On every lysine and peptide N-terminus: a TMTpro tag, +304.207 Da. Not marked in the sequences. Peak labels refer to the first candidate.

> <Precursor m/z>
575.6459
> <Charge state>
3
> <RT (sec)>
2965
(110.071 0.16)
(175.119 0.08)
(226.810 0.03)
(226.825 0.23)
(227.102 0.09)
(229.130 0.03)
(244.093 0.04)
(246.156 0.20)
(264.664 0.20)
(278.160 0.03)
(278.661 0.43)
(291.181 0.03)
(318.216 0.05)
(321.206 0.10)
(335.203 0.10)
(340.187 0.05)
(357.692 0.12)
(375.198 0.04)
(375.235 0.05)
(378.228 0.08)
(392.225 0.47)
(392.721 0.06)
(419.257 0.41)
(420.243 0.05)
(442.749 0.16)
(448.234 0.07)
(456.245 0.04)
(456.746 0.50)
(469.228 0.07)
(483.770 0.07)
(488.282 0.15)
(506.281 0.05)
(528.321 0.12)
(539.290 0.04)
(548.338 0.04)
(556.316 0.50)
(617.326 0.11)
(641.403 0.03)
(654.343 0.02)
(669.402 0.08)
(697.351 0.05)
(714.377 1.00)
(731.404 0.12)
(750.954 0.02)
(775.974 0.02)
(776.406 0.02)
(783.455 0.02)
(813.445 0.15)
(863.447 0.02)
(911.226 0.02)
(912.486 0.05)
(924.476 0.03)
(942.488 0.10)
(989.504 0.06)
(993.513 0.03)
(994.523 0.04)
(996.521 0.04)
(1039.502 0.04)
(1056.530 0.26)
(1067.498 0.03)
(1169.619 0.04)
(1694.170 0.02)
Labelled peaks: 175.119 y1, 246.156 y2, 375.198 y3, 488.282 y4, 617.326 y5, 714.377 y6, 357.692 y6(2+), 813.445 y7, 942.488 y8, 1056.530 y9, 1169.619 y10, 419.257 b1, 556.316 b2, 278.661 b2(2+), 669.402 b3, 335.203 b3(2+), 392.225 b4(2+), 912.486 b5, 456.746 b5(2+), 506.281 b6(2+), 229.130 y2-17, 697.351 y6-17, 924.476 y8-18, 1039.502 y9-17, 539.290 b2-17, 448.234 b5-17(2+), 994.523 b6-17, 528.321 a2, 641.403 a3, 227.102 int(PE), 244.093 int(NE), 340.187 int(PEI), 456.245 int(LNEV), 469.228 int(PEIE), 110.071 H immonium
Match: NHLNEVPEIEAR
Chance of being right: 0.99
Alternatives: none in contention
Molecular formula: C68[13C]7H122N20[15N]2O24; Calculated mass: 1723.9178 Da; Mass error: -1.1 ppm; Matched intensity: 78%; Backbone bonds with an ion: 11 of 11; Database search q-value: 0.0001; Source protein: HNH endonuclease (Bd2091, Q6MLC2); Position in protein: 144-155; Species: Bdellovibrio bacteriovorus; Neutral mass: 1723.916 Da

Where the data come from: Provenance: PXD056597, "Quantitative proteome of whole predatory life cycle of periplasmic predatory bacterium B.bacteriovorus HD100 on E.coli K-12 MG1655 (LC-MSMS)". Sample origin: Bdellovibrio bacteriovorus HD100. The sample: strain: HD100 and K-12 MG1655; material: cell pellet; genotype: wild type; medium: Ca/HEPES buffer. The digesting enzyme was trypsin. The data come from Orbitrap Fusion Lumos.